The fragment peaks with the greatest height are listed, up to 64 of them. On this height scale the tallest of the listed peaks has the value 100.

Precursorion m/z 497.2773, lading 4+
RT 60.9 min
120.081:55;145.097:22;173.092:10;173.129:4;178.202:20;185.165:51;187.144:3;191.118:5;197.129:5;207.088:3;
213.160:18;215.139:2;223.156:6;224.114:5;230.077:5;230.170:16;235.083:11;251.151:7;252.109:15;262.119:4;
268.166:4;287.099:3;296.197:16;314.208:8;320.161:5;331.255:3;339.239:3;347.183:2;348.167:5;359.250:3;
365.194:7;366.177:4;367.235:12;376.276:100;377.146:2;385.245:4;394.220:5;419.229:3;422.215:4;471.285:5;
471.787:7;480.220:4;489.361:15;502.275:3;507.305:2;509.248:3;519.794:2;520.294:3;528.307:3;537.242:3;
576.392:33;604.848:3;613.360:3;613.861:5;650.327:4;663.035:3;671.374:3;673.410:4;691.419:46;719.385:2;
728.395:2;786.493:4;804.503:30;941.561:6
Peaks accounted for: y1 +K(tmt) = 376.28, y2 +L = 489.36, y3 +S = 576.39, y4 +D = 691.42, y5 +L = 804.50, y6 +H = 941.56, y6++ = 471.29, y7++ +N = 528.31, y9++ +GL = 613.36, b2 +VI = 213.16, b3 +T = 314.21, b4 +A = 385.25, y1-NH3 = 359.25, y4-H2O = 673.41, y5-H2O = 786.49, y7-NH3++ = 519.79, y9-NH3++ = 604.85, y11-NH3++ = 719.39, b3-H2O = 296.20, b4-H2O = 367.24, a2 = 185.17, internal TA-CO = 145.10, internal TA = 173.09, internal IT-CO = 187.14, internal IT-H2O = 197.13, internal IT = 215.14, internal HL-CO = 223.16, internal NH-CO = 224.11, internal ND = 230.08, internal HL = 251.15, internal NH = 252.11, internal FN = 262.12, internal NDG = 287.10, internal TAF = 320.16, internal LNH = 365.19, internal HLD = 366.18, internal FND = 377.15, internal GLNH = 422.22, internal NHLD = 480.22, immonium F = 120.08, tag ion = 230.17, y7-NH3++ M+1 = 520.29
Proposed sequence: VITAFNDGLNHLDSLK(tmt)
Confidence in the match: 99%
PTMs: a TMT 6/10/11-plex tag on K16; Formula: C86[13C]4H145N22[15N]O27; Theoretical neutral mass: 1985.0785 Da; Bonds covered: 11 of 15; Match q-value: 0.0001; Neutral mass: 1985.080 Da

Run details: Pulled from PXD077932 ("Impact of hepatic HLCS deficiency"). Organism of origin: Mus musculus. Proteins were cut into peptides with trypsin. Instrument: Orbitrap Fusion Lumos; fragmentation: HCD.